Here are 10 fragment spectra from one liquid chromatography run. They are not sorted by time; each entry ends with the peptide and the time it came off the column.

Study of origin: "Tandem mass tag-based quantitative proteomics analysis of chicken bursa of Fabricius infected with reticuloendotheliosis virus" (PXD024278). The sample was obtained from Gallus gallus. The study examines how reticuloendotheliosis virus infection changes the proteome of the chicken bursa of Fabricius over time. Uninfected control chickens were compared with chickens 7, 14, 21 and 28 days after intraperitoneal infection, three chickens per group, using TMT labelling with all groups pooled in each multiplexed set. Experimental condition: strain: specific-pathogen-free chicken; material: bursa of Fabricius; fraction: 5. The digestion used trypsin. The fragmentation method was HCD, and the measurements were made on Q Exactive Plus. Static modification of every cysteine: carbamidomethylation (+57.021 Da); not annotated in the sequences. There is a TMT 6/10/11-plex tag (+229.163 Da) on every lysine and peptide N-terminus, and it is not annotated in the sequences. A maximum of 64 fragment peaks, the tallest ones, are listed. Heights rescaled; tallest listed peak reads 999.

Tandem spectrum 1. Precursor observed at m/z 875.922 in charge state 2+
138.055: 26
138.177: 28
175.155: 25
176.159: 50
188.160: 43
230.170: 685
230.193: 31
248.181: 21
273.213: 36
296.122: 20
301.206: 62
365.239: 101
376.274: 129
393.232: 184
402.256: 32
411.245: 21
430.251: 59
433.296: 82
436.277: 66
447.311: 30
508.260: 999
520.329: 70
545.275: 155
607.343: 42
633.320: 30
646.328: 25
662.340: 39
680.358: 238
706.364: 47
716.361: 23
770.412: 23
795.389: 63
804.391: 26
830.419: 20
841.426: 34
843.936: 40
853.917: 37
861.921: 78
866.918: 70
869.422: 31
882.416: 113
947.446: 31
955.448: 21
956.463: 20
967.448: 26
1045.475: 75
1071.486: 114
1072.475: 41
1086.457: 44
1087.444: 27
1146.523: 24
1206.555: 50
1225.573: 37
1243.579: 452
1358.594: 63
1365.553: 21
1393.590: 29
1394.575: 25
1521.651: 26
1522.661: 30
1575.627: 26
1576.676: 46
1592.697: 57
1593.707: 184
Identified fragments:
y(1): 376.274
y(2): 433.296
y(3): 520.329
y(4): 680.358
y(5): 795.389
y(6): 882.416
y(7): 1045.475
y(8): 1146.523
y(9): 1243.579
y(10): 1358.594
b(1): 393.232
b(2): 508.260
b(4): 706.364
b(5): 869.422
b(6): 956.463
b(7): 1071.486
y(4)-H2O: 662.340
y(9)-H2O: 1225.573
a(1): 365.239
a(5): 841.426
parent-H2O++: 866.918
cleaved tag: 230.170
Shortlist: {"YDPTYSDCSGK": "99%"}
Eluted at 15.3 min

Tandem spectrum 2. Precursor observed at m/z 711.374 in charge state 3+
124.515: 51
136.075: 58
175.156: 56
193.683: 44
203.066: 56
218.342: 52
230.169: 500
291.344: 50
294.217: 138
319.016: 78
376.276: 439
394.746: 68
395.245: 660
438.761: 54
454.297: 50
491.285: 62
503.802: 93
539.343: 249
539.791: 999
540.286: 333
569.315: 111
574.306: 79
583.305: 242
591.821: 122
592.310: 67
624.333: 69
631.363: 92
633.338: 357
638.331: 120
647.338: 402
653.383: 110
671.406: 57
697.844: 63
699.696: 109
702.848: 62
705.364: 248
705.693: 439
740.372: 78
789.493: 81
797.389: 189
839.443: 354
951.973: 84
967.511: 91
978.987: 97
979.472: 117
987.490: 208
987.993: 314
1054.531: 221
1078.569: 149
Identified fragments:
y(1): 376.276
y(2): 539.343
y(3): 653.383
y(5): 839.443
y(6): 967.511
y(7): 1054.531
b(1)++: 294.217
b(3): 789.493
b(3)++: 395.245
b(4)++: 438.761
b(6): 1078.569
b(6)++: 539.791
b(7)++: 583.305
b(8)++: 647.338
b(10)++: 740.372
b(11)++: 797.389
b(7)-H2O++: 574.306
b(8)-H2O++: 638.331
b(9)-H2O++: 702.848
parent-H2O+++: 705.364
parent-NH3+++: 705.693
internal-SD: 203.066
imm Y: 136.075
cleaved tag: 230.169
Shortlist: {"KSDSSDSQEGNYK": "99%"}
Eluted at 10.5 min

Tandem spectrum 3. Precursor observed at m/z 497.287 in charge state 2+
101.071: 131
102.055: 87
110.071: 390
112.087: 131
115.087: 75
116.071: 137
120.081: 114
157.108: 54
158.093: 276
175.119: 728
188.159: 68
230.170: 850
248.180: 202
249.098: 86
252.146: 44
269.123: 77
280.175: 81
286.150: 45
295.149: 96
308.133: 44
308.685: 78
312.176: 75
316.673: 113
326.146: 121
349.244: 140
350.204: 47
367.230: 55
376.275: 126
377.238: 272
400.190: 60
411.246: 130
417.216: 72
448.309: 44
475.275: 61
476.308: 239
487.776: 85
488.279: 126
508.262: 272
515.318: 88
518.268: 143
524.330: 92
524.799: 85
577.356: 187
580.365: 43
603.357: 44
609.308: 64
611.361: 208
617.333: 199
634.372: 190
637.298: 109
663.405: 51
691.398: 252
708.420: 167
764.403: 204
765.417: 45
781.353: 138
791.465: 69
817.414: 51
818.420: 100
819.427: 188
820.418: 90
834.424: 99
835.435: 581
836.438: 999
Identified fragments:
y(1): 175.119
y(4): 417.216
y(5): 518.268
y(6): 617.333
b(1): 377.238
b(2): 476.308
b(3): 577.356
b(4): 634.372
b(5): 691.398
y(1)-H2O: 157.108
y(1)-NH3: 158.093
y(2)-NH3: 286.150
y(4)-NH3: 400.190
a(1): 349.244
a(2): 448.309
a(5): 663.405
parent-H2O++: 488.279
imm Q: 101.071
imm R-NH3: 112.087
imm F: 120.081
cleaved tag: 230.170
Shortlist: {"FVTGGQR": "99%"}
Eluted at 13.1 min

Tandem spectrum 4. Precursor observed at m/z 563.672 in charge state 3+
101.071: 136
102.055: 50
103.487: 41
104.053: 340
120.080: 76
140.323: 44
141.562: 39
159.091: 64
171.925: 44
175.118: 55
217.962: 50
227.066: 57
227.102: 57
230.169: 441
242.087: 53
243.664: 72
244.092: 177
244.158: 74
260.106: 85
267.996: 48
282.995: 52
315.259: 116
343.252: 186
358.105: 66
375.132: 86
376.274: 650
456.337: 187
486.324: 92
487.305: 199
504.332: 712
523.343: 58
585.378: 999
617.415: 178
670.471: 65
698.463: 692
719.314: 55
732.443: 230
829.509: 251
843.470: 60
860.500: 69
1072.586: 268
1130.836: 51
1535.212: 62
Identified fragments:
y(1): 376.274
y(2): 504.332
y(3): 617.415
y(4): 732.443
y(5): 860.500
b(1): 343.252
b(2): 456.337
b(3): 585.378
b(4): 698.463
b(5): 829.509
b(7): 1072.586
y(2)-H2O: 486.324
y(2)-NH3: 487.305
y(2)-NH3++: 244.158
y(5)-NH3: 843.470
a(1): 315.259
a(4): 670.471
internal-QD: 244.092
internal-MQ: 260.106
internal-MQD: 375.132
imm Q: 101.071
imm E: 102.055
imm M: 104.053
cleaved tag: 230.169
Shortlist: {"IIEIMQDIQK": "99%"}
Eluted at 32.6 min

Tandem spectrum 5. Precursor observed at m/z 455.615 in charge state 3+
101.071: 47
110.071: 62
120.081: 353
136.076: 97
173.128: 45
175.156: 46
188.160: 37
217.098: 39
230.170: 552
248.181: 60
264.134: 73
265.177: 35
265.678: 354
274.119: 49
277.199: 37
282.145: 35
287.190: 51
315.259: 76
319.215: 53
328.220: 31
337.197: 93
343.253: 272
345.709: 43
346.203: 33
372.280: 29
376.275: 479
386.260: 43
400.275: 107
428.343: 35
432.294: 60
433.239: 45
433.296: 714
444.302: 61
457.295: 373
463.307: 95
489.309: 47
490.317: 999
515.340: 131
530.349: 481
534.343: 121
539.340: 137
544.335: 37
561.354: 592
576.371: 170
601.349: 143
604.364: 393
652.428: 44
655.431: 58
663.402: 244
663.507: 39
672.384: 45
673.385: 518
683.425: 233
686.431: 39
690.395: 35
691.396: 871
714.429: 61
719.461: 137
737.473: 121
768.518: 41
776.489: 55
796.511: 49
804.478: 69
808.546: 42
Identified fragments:
y(1): 376.275
y(2): 433.296
y(3): 490.317
y(4): 561.354
b(1): 287.190
b(2): 400.275
b(3): 457.295
b(4): 604.364
b(5): 691.396
b(6): 804.478
b(5)-H2O: 673.385
a(2): 372.280
a(4): 576.371
a(5): 663.402
a(6): 776.489
imm F: 120.081
cleaved tag: 230.170
Shortlist: {"GLGFSIAGGK": "99%"}
Eluted at 26.2 min

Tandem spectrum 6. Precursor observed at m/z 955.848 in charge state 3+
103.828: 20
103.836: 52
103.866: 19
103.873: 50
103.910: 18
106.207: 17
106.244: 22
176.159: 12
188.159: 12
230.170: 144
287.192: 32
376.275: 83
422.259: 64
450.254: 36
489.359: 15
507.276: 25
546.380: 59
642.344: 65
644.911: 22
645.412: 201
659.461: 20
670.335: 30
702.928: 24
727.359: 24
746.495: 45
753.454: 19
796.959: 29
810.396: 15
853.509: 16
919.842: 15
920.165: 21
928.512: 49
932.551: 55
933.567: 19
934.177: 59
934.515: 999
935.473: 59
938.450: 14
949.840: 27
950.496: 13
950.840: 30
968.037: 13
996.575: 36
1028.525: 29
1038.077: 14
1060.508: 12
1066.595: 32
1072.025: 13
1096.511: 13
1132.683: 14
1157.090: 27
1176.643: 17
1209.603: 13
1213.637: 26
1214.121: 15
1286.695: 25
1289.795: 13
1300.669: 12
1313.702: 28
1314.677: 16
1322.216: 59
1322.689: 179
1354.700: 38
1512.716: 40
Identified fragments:
y(1): 376.275
y(2): 489.359
y(3): 546.380
y(4): 659.461
y(5): 746.495
y(7): 932.551
y(8)++: 645.412
y(9)++: 702.928
y(10)++: 753.454
y(11)++: 796.959
y(12)++: 853.509
y(16)++: 996.575
b(1): 287.192
b(2): 450.254
b(3): 507.276
b(4): 670.335
b(5): 727.359
b(17)++: 1060.508
b(6)-CH4SO: 810.396
b(8)-CH4SO: 938.450
b(11)-CH4SO: 1209.603
b(14)-CH4SO: 1512.716
a(2): 422.259
a(4): 642.344
parent-CH4SO+++: 934.515
parent-H2O+++: 949.840
cleaved tag: 230.170
Shortlist: {"GYGYGM(+15.99)GAGTLSTDKGESLGIK": "99%"}
Eluted at 23.3 min

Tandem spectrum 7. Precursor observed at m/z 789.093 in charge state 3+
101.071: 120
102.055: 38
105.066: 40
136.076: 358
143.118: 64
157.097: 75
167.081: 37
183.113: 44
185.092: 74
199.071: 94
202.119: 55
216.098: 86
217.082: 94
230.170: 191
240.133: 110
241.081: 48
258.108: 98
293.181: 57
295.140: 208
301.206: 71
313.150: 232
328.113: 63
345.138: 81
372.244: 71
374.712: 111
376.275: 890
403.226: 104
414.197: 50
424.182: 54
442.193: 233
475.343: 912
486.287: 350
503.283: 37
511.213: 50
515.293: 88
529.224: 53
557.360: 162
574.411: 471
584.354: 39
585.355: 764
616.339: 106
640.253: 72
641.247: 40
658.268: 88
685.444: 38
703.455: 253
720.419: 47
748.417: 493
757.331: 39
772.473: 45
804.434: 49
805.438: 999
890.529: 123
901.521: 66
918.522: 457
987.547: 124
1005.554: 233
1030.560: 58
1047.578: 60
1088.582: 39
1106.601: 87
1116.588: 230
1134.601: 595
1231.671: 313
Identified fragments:
y(1): 376.275
y(2): 475.343
y(3): 574.411
y(4): 703.455
y(7): 1047.578
y(9)++: 616.339
b(1): 301.206
b(2): 372.244
b(3): 486.287
b(4): 585.355
b(5): 748.417
b(6): 805.438
b(7): 918.522
b(8): 1005.554
b(9): 1134.601
y(4)-H2O: 685.444
y(5)-H2O: 772.473
y(6)-H2O: 901.521
y(7)-NH3: 1030.560
y(7)-H2O++: 515.293
b(8)-H2O: 987.547
b(9)-H2O: 1116.588
a(4): 557.360
a(5): 720.419
a(7): 890.529
a(9): 1106.601
internal-PS-CO: 157.097
internal-PS-H2O: 167.081
internal-PS: 185.092
internal-SE-H2O: 199.071
internal-SQ: 216.098
internal-SE: 217.082
internal-QE: 258.108
internal-PSQ-H2O: 295.140
internal-PSQ: 313.150
internal-SQE: 345.138
internal-EPSQ: 442.193
internal-PSQES: 529.224
internal-PSQESE: 658.268
imm Q: 101.071
imm E: 102.055
imm Y: 136.076
cleaved tag: 230.170
Shortlist: {"AANVYGISEPSQESEVVK": "99%"}
Eluted at 22.7 min

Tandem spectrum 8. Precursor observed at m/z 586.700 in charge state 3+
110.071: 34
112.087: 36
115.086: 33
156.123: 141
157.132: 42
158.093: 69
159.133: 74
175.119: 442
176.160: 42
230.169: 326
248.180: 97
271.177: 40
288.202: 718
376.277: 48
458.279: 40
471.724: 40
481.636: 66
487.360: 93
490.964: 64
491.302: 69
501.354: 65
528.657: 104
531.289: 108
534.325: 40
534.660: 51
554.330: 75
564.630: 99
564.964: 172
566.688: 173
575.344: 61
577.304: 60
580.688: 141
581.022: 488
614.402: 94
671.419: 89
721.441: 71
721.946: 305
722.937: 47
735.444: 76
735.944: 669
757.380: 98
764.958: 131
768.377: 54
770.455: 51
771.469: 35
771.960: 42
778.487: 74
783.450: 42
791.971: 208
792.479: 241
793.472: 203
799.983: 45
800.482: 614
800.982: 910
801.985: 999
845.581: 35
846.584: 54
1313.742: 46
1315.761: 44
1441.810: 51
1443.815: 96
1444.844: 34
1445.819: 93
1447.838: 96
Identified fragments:
y(1): 175.119
y(2): 288.202
y(4): 531.289
y(6): 757.380
y(8)+++: 491.302
b(3)++: 501.354
b(5)++: 614.402
b(6)++: 671.419
b(7)++: 735.944
b(8)++: 792.479
y(1)-NH3: 158.093
y(2)-NH3: 271.177
parent-H2O+++: 580.688
parent-NH3+++: 581.022
imm R-NH3: 112.087
cleaved tag: 230.169
Shortlist: {"GKKPENELR": "95%"}
Eluted at 10.3 min

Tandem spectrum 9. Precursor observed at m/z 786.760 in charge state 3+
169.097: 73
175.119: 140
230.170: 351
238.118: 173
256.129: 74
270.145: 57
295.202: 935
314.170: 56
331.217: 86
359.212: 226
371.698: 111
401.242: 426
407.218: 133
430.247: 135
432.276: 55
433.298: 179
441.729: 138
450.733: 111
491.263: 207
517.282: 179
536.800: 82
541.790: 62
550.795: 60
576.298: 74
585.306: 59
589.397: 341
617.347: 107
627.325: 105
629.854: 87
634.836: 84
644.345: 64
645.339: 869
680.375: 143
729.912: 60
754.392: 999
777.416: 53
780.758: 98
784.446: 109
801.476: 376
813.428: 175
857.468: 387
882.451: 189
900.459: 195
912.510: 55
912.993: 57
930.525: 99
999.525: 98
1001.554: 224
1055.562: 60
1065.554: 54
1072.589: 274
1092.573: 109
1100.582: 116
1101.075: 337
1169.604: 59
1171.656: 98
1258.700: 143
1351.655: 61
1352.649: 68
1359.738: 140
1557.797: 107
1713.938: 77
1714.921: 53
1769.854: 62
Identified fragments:
y(1): 175.119
y(3): 589.397
y(3)++: 295.202
y(5): 801.476
y(5)++: 401.242
y(6): 930.525
y(7): 1001.554
y(8): 1072.589
y(8)++: 536.800
y(9): 1171.656
y(10): 1258.700
y(10)++: 629.854
y(11): 1359.738
y(11)++: 680.375
y(12)++: 729.912
y(15): 1713.938
y(15)++: 857.468
b(1): 359.212
b(2): 430.247
b(3): 517.282
b(4): 645.339
b(6): 813.428
b(7): 900.459
b(8): 999.525
b(9): 1100.582
b(14): 1557.797
b(16): 1769.854
b(18)++: 1092.573
y(5)-NH3: 784.446
y(6)-H2O: 912.510
y(8)-NH3: 1055.562
y(16)-NH3++: 912.993
b(4)-H2O: 627.325
b(7)-H2O: 882.451
b(10)-H2O: 1169.604
a(1): 331.217
a(4): 617.347
parent-H2O+++: 780.758
internal-PA: 169.097
internal-PAS-H2O: 238.118
internal-PAS: 256.129
cleaved tag: 230.170
Shortlist: {"EASQPASVTSVAAEPDGKR": "99%"}
Eluted at 15.0 min

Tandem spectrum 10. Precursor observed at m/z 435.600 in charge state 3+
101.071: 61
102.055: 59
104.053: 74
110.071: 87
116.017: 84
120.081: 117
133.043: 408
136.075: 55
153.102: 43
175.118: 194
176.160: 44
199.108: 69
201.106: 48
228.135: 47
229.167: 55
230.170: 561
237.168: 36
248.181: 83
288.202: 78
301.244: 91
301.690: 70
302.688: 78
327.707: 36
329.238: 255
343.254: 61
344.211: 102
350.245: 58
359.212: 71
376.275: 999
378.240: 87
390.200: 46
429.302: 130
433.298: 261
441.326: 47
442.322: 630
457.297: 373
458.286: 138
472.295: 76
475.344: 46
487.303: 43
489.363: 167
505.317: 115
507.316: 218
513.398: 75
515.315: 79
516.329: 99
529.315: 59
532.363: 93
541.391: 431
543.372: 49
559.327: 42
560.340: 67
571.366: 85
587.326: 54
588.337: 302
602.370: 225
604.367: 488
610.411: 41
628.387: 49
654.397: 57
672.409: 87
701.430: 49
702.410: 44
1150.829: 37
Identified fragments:
y(1): 376.275
y(2): 507.316
y(3): 604.367
y(3)++: 302.688
b(1): 329.238
b(2): 442.322
b(3): 541.391
a(1): 301.244
a(3): 513.398
imm M: 104.053
imm C(cam): 133.043
cleaved tag: 230.170
Shortlist: {"VLVCPMK": "95%"}
Eluted at 24.2 min